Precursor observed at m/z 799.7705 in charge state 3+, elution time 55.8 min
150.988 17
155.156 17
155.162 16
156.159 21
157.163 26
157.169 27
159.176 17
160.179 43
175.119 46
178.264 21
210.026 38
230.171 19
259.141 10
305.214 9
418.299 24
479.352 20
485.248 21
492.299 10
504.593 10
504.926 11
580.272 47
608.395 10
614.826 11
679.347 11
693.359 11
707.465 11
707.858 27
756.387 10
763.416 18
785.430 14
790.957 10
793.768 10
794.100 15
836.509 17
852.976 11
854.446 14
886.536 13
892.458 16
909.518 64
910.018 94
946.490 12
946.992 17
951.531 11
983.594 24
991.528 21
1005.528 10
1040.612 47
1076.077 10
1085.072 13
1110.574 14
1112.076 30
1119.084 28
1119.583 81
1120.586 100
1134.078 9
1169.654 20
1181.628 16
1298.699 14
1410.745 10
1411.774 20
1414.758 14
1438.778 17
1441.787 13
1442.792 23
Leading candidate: (tmtpro)-C(cam)DLHRLEEGPPVTTVLTR
Posterior probability: 99%
Elemental formula: C97[13C]7H174N28[15N]2O32S
Calculated monoisotopic mass: 2396.2807 Da
Mass error: +3.8 ppm
Intensity explained: 41%
Bond coverage: 10 of 17
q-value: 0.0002
Taxon: Mus musculus
Measured neutral mass: 2396.290 Da
Order not shown by the fragments: C1-D2, H4-R5, P11-V12, T13-T17
Assigned peaks: 175.119 is y1, 886.536 is y8, 983.594 is y9, 492.299 is y9 2+, 1040.612 is y10, 1169.654 is y11, 1298.699 is y12, 1411.774 is y13, 852.976 is y15 2+, 909.518 is y16 2+, 580.272 is b2, 693.359 is b3, 614.826 is b7 2+, 679.347 is b8 2+, 707.858 is b9 2+, 756.387 is b10 2+, 854.446 is b12 2+, 259.141 is y2-NH3, 485.248 is b5-NH3 2+, 946.490 is b14-H2O 2+, 793.768 is precursor-H2O 3+, 794.100 is precursor-NH3 3+, 305.214 is whole tag, 910.018 is y16 2+ iso1, 946.992 is b14-H2O 2+ iso1

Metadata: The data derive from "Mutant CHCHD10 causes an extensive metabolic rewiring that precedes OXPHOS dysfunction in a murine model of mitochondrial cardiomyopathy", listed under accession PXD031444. In terms of species, the sample is from Mus musculus. Conditions of this sample: material: heart. The enzyme used for digestion was trypsin. The instrument was Orbitrap Fusion Lumos, and the fragmentation method was HCD.